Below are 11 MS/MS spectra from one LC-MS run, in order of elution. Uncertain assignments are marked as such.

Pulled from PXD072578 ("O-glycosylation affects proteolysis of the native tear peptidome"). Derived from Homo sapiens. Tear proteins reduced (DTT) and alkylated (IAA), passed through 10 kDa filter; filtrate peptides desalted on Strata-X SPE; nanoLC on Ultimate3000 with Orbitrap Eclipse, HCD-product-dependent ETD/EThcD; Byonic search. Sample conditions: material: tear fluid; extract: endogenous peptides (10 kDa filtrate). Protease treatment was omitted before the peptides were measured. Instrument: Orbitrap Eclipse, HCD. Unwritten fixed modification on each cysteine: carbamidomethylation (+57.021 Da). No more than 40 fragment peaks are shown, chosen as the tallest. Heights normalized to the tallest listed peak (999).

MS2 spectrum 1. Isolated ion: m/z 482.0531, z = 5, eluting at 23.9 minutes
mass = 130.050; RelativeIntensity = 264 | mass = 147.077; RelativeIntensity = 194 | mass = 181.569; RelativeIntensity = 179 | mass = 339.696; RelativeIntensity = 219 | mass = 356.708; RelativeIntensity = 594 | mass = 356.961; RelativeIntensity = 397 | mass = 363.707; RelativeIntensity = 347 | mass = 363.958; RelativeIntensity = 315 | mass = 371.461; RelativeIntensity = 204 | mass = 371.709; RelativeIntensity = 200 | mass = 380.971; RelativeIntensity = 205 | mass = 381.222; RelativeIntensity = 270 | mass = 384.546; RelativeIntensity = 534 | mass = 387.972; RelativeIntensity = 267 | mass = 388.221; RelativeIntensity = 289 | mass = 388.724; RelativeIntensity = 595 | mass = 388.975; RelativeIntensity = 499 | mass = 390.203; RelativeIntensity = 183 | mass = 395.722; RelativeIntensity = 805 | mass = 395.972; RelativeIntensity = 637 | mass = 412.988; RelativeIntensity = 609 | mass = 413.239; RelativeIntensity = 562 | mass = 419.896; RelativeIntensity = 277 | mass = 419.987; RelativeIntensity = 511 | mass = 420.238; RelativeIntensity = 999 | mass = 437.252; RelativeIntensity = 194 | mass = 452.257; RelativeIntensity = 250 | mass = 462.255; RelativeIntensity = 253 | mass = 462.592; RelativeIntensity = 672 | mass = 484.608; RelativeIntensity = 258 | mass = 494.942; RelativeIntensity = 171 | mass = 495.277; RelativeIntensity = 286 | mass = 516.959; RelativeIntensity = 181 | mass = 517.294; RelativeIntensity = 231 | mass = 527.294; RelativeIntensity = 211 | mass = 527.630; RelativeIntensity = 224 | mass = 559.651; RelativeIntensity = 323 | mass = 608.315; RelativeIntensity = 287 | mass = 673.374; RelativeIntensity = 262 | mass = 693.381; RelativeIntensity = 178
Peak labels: 147.077 is y1, 381.222 is b7++, 693.381 is b12++, 462.592 is b12+++, 494.942 is b13+++, 527.294 is b14+++, 559.651 is b15+++, 673.374 is b18+++, 130.050 is y1-NH3, 462.255 is b4-NH3, 495.277 is b13+++ iso1, 527.630 is b14+++ iso1
Peptide candidates:
#1 QRPPKPGGHHRHPPPPPFQNQ, fairly confident
Molecular formula: C108H160N38O26
Share of listed intensity explained: 23%
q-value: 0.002

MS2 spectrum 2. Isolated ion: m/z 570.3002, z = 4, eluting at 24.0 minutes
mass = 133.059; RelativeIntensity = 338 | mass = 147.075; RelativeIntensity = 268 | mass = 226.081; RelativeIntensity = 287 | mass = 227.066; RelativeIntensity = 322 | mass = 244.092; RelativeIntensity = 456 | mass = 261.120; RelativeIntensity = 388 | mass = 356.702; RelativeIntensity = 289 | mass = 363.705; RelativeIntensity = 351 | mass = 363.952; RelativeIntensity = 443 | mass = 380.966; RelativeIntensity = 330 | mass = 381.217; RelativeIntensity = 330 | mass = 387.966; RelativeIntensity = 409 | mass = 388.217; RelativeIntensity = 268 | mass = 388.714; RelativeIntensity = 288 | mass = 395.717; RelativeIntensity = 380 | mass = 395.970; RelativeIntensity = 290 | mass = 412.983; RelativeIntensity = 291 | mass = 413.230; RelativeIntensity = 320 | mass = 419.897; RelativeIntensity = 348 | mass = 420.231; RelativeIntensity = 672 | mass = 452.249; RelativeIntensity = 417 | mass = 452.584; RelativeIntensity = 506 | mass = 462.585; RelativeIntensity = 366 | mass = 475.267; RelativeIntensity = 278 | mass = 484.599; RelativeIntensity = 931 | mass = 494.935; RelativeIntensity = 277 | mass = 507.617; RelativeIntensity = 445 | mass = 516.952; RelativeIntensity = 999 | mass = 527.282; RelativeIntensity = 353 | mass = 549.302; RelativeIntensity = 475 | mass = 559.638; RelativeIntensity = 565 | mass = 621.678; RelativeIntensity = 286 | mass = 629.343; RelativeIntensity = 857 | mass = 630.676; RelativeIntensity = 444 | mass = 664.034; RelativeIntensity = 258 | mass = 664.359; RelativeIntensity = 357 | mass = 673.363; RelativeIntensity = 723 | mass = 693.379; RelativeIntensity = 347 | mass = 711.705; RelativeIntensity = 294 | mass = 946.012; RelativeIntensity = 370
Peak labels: 147.075 is y1, 261.120 is y2, 629.343 is b11++, 419.897 is b11+++, 452.249 is b12+++, 484.599 is b13+++, 516.952 is b14+++, 549.302 is b15+++, 630.676 is b17+++, 673.363 is b18+++, 244.092 is y2-NH3, 452.584 is b12+++ iso1
Peptide candidates:
#1 RPPKPGGHHRHPPPPPFQNQ, fairly confident
Molecular formula: C103H152N36O24
Share of listed intensity explained: 41%
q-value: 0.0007

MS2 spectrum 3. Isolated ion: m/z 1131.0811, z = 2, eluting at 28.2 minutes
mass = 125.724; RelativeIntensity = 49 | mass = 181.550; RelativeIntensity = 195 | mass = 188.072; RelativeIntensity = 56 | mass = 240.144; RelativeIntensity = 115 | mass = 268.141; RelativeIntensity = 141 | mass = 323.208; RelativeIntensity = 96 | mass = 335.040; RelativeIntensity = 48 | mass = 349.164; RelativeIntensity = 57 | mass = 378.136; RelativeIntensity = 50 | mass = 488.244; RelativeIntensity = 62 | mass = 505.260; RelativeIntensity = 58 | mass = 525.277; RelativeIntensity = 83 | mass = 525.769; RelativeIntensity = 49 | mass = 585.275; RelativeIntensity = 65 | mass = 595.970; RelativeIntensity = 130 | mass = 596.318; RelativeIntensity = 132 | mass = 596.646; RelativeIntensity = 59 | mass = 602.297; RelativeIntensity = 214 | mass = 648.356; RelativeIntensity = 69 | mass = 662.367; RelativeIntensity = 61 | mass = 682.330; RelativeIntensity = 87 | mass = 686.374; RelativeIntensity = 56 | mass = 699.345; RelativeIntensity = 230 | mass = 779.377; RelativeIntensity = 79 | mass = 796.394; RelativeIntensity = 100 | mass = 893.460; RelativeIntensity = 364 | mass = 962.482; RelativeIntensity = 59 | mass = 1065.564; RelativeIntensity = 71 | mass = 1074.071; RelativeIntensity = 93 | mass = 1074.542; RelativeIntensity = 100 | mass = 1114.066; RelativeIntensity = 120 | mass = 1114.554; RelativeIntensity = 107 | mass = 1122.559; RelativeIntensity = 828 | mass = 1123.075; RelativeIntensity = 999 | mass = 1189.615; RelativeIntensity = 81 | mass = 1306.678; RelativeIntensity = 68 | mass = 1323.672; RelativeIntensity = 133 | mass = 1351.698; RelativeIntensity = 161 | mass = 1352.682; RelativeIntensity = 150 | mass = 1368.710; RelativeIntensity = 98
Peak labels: 602.297 is y5, 699.345 is y6, 796.394 is y7, 893.460 is y8, 1323.672 is y11, 268.141 is b2, 1368.710 is b12, 585.275 is y5-NH3, 682.330 is y6-NH3, 779.377 is y7-NH3, 1351.698 is b12-NH3, 240.144 is a2, 1122.559 is p-NH3++, 323.208 is int(PPK), 349.164 is int(PGGH)
Peptide candidates:
#1 [Gln->pyro-Glu]-QRPPKPGGHHRHPPPPPFQN, fairly confident
Molecular formula: C103H149N35O24
Share of listed intensity explained: 48%
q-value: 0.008

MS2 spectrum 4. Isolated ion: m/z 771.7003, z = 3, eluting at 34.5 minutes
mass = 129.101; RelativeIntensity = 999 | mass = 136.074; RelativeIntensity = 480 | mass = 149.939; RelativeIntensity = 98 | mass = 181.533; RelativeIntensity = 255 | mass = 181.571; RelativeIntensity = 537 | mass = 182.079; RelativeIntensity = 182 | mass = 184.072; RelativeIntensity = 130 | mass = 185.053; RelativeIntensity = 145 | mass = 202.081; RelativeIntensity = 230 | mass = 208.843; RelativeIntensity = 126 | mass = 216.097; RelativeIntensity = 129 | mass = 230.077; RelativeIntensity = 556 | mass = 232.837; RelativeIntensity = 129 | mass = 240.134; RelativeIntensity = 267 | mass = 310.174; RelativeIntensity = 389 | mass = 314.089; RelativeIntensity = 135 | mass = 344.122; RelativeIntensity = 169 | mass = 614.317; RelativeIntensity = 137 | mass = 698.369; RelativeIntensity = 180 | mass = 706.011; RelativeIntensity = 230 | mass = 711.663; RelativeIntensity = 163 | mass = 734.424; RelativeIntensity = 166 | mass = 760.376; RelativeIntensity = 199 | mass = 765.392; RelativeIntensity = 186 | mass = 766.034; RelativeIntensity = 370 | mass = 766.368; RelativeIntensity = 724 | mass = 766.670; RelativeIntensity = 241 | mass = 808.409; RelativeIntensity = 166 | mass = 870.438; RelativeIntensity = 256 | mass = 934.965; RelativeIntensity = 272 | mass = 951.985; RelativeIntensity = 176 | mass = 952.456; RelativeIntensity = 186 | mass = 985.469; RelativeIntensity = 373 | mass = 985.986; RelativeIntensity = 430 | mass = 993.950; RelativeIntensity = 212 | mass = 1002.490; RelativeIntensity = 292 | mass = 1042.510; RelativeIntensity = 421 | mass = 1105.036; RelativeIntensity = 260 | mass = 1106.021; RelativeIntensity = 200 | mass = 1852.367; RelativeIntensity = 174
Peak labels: 182.079 is y1, 310.174 is y2, 698.369 is y11++, 870.438 is y14++, 934.965 is y15++, 1042.510 is y17++, 230.077 is b2, 344.122 is b3, 993.950 is b17-NH3++, 202.081 is a2, 136.074 is imm Y
Peptide candidates:
#1 NDNTECLARLHGKTTYEKY, fairly confident
Molecular formula: C98H153N29O34S
Share of listed intensity explained: 31%
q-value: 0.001

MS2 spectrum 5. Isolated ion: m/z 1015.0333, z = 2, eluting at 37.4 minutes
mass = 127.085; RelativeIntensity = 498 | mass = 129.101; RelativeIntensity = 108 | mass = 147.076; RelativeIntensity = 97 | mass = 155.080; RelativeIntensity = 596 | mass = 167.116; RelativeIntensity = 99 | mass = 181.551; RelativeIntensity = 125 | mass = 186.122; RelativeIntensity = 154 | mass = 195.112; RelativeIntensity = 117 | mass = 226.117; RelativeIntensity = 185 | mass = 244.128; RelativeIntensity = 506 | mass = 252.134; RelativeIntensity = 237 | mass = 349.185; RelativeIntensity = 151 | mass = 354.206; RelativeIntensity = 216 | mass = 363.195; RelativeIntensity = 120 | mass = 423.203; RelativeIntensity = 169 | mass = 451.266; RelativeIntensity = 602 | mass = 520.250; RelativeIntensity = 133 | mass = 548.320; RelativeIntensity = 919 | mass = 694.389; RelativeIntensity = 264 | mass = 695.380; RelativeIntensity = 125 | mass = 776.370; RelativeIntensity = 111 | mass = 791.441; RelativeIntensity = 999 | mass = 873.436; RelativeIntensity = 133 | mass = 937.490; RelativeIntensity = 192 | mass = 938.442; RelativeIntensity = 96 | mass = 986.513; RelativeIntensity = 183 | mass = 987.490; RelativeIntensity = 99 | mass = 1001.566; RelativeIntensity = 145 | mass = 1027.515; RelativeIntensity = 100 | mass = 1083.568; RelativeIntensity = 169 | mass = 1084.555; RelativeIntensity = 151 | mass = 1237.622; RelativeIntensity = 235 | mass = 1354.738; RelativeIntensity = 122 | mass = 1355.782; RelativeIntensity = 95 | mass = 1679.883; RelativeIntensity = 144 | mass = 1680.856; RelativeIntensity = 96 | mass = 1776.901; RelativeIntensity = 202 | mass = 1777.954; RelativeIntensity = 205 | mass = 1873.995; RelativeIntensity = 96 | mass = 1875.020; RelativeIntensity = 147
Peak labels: 147.076 is y1, 244.128 is y2, 1680.856 is y17, 1777.954 is y18, 1875.020 is y19, 986.513 is y20++, 155.080 is b2, 252.134 is b3, 349.185 is b4, 226.117 is y2-H2O, 127.085 is a2
Peptide candidates:
#1 GPPPPPGKPQGPPPQGGNKPQ, fairly confident
Molecular formula: C91H141N27O26
Share of listed intensity explained: 32%
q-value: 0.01

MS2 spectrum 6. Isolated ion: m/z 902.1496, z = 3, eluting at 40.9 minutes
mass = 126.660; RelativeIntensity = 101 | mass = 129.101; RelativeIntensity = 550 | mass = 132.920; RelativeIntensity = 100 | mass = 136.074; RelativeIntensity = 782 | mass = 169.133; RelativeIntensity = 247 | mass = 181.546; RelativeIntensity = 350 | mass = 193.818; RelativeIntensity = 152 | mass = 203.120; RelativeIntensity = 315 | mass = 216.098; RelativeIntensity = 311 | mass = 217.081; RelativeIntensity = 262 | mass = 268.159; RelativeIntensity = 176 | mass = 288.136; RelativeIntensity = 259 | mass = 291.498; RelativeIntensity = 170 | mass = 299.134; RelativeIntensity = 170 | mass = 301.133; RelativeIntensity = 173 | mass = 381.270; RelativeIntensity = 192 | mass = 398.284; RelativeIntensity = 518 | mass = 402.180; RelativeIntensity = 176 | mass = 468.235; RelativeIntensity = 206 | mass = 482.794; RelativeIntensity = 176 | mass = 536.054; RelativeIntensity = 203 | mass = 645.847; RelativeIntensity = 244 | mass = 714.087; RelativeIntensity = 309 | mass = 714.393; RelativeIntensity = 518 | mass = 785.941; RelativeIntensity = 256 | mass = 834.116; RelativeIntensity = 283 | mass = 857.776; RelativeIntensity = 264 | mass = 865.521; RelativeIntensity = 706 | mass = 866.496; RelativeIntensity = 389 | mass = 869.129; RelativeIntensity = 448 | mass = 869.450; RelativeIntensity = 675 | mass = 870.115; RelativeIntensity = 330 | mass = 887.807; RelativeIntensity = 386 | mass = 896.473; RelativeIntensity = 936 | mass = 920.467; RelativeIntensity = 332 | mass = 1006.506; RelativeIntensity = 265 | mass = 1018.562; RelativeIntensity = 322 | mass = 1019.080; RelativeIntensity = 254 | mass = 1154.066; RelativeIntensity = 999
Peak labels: 1006.506 is y8, 645.847 is y10++, 920.467 is y15++, 1154.066 is y20++, 398.284 is b3, 865.521 is b8, 482.794 is b9++, 785.941 is b14++, 1018.562 is b18-NH3++, 896.473 is p-NH3+++, 136.074 is imm Y
Peptide candidates:
#1 KLRPVAAEVYGTERQPRTHYYAV, fairly confident
Molecular formula: C122H190N36O34
Share of listed intensity explained: 41%
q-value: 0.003

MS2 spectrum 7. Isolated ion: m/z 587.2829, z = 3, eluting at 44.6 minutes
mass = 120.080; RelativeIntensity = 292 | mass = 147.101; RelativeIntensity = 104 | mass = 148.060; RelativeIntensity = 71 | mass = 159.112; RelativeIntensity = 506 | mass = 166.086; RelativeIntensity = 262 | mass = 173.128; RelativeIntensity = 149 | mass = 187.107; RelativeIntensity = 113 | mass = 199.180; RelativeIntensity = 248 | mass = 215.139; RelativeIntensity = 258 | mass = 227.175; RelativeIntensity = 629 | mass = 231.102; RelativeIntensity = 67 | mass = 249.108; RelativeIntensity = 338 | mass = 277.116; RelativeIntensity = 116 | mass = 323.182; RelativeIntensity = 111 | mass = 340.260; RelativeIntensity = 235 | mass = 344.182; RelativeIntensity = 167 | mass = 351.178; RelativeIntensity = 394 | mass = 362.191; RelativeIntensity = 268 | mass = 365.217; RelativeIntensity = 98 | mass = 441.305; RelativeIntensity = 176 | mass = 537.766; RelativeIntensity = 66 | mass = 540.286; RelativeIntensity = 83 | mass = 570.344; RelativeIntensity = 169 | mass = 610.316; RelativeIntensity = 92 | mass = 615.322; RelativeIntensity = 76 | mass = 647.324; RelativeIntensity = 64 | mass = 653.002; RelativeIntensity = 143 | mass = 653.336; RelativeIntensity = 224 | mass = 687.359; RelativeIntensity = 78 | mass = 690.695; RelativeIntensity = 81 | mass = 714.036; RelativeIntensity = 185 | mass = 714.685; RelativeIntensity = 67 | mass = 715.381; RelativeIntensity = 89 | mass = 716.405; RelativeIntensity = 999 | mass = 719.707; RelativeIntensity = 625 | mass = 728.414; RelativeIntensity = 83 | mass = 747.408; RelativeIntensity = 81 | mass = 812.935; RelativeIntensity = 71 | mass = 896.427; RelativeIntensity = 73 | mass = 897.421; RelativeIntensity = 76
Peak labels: 166.086 is y1, 351.178 is b4, 277.116 is y2-H2O, 323.182 is a4, 120.080 is imm F
Peptide candidates:
#1 HGGVPGGKQFIENGSEF, tentative

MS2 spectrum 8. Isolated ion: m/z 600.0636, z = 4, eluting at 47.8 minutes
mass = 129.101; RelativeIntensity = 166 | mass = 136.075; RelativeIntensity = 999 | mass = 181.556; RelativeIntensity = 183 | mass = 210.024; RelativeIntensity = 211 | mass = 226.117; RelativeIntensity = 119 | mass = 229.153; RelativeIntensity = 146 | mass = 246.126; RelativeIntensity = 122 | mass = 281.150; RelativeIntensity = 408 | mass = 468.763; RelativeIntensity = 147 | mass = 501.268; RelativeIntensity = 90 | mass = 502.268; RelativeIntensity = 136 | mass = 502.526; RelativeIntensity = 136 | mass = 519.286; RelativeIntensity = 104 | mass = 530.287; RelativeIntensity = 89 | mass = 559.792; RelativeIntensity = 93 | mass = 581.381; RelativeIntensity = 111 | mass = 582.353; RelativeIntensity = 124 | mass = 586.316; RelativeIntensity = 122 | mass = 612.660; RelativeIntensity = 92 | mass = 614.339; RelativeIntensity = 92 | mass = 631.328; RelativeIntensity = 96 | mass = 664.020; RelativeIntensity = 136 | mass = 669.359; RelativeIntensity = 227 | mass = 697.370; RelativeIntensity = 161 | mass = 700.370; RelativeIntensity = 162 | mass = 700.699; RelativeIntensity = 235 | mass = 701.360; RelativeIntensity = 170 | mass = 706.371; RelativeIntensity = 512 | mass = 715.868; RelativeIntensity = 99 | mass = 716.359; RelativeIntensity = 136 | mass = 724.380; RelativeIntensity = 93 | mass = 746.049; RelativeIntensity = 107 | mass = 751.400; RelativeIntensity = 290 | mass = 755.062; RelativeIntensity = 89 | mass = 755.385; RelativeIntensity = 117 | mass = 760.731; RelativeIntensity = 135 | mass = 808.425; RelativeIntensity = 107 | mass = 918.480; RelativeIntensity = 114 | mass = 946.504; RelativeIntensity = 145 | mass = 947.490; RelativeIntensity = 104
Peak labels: 281.150 is y2, 501.268 is b4, 614.339 is b5, 751.400 is b6, 808.425 is b7, 468.763 is b8++, 519.286 is b9++, 715.868 is b12++, 946.504 is b16++, 631.328 is b16+++, 706.371 is b18+++, 760.731 is b19+++, 246.126 is a2, 226.117 is int(PQ), 136.075 is imm Y
Peptide candidates:
#1 CLARLHGKTTYEKYLGPQYV, confident
Molecular formula: C109H169N29O30S
Share of listed intensity explained: 50%
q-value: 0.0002

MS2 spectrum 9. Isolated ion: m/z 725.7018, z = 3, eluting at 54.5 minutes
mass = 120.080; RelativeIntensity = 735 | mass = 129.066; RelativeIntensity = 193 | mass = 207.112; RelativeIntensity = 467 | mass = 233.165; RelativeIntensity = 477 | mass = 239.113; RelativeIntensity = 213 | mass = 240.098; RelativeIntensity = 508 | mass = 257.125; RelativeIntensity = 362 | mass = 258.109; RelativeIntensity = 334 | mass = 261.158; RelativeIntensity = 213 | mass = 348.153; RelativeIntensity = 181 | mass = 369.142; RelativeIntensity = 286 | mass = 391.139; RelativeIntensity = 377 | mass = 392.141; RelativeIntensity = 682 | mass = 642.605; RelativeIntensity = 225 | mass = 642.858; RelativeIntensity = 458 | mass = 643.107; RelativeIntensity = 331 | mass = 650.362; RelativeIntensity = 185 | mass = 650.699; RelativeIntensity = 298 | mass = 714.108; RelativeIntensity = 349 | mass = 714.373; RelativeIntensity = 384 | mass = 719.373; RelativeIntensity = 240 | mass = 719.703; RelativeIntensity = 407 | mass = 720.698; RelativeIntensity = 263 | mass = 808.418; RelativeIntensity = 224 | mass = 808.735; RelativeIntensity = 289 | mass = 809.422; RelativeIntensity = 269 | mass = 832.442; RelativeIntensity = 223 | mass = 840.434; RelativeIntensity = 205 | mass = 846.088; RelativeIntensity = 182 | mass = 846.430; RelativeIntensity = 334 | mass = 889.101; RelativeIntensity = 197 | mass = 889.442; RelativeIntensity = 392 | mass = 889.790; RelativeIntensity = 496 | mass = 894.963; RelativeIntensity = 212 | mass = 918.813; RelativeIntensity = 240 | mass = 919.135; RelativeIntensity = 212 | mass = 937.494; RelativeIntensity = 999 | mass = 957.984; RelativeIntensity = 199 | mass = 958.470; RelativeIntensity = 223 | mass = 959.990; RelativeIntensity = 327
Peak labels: 257.125 is y2, 129.066 is y2++, 957.984 is y16++, 261.158 is b2, 959.990 is b16++, 239.113 is y2-H2O, 233.165 is a2, 719.703 is p-H2O+++, 120.080 is imm F
Peptide candidates:
#1 FLNQSHRTLKNFGLMMHT, tentative

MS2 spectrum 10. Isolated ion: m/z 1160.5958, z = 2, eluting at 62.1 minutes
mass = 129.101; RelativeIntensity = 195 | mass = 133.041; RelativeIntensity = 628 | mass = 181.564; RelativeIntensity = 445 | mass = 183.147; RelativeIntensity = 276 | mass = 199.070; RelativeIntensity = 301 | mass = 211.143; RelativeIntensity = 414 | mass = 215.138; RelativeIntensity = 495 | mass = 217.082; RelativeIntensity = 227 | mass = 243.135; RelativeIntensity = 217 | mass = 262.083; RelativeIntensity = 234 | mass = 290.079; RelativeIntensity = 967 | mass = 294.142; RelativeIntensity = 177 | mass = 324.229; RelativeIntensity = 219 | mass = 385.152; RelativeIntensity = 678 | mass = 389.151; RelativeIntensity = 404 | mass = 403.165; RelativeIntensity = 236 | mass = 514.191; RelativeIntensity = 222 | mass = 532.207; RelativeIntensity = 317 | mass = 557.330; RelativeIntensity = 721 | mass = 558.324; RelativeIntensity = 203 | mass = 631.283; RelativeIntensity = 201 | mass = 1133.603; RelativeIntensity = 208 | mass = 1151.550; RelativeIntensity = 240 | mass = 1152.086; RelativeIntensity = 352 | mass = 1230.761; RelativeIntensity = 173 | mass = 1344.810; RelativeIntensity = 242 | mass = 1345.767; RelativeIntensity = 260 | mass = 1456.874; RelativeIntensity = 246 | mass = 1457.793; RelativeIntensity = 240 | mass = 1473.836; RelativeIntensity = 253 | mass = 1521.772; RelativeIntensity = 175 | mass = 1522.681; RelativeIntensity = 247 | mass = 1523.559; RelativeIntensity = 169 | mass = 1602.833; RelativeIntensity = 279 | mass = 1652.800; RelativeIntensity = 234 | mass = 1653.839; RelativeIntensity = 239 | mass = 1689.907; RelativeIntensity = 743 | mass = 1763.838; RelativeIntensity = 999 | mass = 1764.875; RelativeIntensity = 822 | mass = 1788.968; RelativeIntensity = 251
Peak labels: 557.330 is y5, 1230.761 is y10, 1344.810 is y11, 1473.836 is y12, 1689.907 is y14, 1788.968 is y15, 243.135 is b2, 403.165 is b3, 532.207 is b4, 631.283 is b5, 1522.681 is b12, 1763.838 is b14, 217.082 is y2-NH3, 385.152 is b3-H2O, 514.191 is b4-H2O, 215.138 is a2, 1152.086 is p-NH3++, 183.147 is int(PL-CO), 211.143 is int(PL), 290.079 is int(CE), 324.229 is int(PLL), 389.151 is int(CEV), 133.041 is imm C(cam)
Peptide candidates:
#1 EICEVSEENYIRLKPLLNT, confident
Molecular formula: C101H166N26O34S
Share of listed intensity explained: 67%
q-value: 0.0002

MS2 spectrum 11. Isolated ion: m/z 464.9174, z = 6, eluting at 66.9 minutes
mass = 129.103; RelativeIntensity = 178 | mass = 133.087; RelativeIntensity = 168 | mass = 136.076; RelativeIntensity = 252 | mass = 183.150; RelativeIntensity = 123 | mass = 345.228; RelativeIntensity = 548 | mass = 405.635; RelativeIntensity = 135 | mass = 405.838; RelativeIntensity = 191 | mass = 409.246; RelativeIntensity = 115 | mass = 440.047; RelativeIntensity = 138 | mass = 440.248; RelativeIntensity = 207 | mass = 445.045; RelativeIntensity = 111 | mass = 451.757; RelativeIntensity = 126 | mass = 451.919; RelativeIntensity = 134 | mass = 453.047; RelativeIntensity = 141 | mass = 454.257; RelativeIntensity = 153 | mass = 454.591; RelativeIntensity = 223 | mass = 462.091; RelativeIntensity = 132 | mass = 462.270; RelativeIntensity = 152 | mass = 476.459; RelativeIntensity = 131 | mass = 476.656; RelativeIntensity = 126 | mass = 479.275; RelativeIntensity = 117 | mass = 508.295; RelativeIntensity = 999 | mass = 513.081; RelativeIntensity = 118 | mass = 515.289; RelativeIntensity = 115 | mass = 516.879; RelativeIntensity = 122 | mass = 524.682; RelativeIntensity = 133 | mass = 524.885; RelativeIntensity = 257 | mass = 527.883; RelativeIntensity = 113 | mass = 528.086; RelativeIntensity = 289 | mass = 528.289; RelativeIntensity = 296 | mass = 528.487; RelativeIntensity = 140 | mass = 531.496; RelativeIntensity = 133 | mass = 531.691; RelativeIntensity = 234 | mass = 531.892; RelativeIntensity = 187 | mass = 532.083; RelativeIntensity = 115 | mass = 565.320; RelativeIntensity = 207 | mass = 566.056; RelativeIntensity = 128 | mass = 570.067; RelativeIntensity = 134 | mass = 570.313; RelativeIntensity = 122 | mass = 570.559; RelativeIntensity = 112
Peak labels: 345.228 is y3, 508.295 is y4, 565.320 is y5, 136.076 is imm Y
Peptide candidates:
#1 KVFERCELARTLKRLGM[Oxidation]DGYRGI, tentative